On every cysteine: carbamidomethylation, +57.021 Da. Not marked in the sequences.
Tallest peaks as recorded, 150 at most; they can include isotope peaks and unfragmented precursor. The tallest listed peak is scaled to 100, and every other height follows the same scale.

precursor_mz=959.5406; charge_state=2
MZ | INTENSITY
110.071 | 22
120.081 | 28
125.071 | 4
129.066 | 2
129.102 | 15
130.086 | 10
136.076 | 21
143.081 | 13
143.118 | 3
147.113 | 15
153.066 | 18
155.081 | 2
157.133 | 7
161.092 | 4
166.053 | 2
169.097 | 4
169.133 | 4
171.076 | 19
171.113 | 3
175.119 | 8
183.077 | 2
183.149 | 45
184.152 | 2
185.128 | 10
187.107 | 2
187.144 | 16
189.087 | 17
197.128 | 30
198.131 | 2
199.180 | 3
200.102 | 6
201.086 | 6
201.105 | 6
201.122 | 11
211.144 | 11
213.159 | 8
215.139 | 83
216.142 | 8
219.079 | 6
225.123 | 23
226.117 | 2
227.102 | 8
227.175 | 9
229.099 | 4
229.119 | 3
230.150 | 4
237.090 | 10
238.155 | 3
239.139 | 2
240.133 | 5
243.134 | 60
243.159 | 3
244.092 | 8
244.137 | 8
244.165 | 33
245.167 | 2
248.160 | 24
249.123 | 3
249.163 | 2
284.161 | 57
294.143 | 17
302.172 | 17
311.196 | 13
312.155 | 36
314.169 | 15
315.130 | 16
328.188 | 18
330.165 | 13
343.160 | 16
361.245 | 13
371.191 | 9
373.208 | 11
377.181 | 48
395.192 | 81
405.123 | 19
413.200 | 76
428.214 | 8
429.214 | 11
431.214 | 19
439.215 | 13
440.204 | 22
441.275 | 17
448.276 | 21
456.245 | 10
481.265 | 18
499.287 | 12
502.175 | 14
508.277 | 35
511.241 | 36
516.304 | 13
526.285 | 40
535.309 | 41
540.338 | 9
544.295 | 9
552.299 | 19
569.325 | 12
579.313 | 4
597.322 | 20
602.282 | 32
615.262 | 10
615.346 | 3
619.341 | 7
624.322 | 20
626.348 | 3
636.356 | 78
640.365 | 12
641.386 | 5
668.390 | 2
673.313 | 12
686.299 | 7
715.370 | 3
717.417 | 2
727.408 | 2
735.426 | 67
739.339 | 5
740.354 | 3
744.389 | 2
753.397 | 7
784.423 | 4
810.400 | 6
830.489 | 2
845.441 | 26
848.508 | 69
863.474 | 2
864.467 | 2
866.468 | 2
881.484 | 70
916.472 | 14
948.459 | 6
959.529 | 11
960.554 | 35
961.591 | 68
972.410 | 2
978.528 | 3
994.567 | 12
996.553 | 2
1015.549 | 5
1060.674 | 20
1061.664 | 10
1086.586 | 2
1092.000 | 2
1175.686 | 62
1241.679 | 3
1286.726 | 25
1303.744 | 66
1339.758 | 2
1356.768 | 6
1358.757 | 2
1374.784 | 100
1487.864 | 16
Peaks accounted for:
147.11,y1 +K
248.16,y2 +T
361.25,y3 +L
448.28,y4 +S
535.31,y5 +S
636.36,y6 +T
735.43,y7 +V
848.51,y8 +I
961.59,y9 +I
1175.69,y11 +DV
1303.74,y12 +Q
1374.78,y13 +A
1487.86,y14 +L
243.13,b2 +EL
330.17,b3 +S
431.21,b4 +T
544.30,b5 +L
129.10,y1-H2O
130.09,y1-NH3
230.15,y2-H2O
717.42,y7-H2O
1286.73,y12-NH3
1356.77,y13-H2O
225.12,b2-H2O
312.16,b3-H2O
413.20,b4-H2O
526.29,b5-H2O
597.32,b6-H2O
215.14,a2
302.17,a3
516.30,a5
157.13,internal LA-CO
161.09,internal ST-CO
171.08,internal ST-H2O
185.13,internal LA
189.09,internal ST
199.18,internal II-CO
200.10,internal AQ
201.12,internal LS
213.16,internal VI
227.18,internal II
244.09,internal QD
315.13,internal AQD
328.19,internal DVI
343.16,internal QDV
373.21,internal STLA
428.21,internal LAQD
456.25,internal QDVI
216.14,a2+i
244.14,b2+i
249.16,y2+i
Peptide candidates:
* ELSTLAQDVIIVTSSLTK (0.99)
PTMs: none; Calculated monoisotopic mass: 1917.0670 Da; Intensity explained: 52%; Organism: Spodoptera frugiperda

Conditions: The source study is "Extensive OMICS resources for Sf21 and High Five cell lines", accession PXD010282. Organisms in this study: Spodoptera frugiperda and Trichoplusia ni. Sample conditions: strain: Sf21; material: cells; extract: tryptic peptides, high pH reversed-phase prefractionated; method: MaxQuant Andromeda peak list, HCD FTMS. Digested with trypsin. Fragment peaks have been charge-reduced to 1+ wherever their charge could be determined.